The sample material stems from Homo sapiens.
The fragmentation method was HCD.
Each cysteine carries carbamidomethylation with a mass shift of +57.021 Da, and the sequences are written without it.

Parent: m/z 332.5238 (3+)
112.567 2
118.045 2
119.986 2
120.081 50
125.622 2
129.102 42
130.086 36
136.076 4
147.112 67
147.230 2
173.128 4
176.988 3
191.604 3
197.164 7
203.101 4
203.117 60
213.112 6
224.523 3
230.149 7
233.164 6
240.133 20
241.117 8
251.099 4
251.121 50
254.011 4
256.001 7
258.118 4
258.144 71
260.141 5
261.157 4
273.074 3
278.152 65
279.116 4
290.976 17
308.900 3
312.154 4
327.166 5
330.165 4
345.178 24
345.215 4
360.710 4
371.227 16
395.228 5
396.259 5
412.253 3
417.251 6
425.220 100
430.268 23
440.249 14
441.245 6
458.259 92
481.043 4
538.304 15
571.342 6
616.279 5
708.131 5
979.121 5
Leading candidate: KESLIFMK (0.99)
Mods: none | Molecular formula: C46H78N10O12S | Calculated mass: 994.5521 Da | Matched intensity: 78% | Residues the ladder does not order: K1-E2
Assignments: 147.112 [y1 +K]; 278.152 [y2 +M]; 425.220 [y3 +F]; 213.112 [y3++]; 538.304 [y4 +I]; 258.144 [b2 +KE]; 345.178 [b3 +S]; 458.259 [b4 +L]; 571.342 [b5 +I]; 129.102 [y1-H2O]; 130.086 [y1-NH3]; 260.141 [y2-H2O]; 360.710 [y6-H2O++]; 240.133 [b2-H2O]; 241.117 [b2-NH3]; 327.166 [b3-H2O]; 440.249 [b4-H2O]; 230.149 [a2]; 430.268 [a4]; 233.164 [int IF-CO]; 251.121 [int FM-CO]; 261.157 [int IF]; 279.116 [int FM]; 312.154 [int ESL-H2O]; 330.165 [int ESL]; 120.081 [F immonium]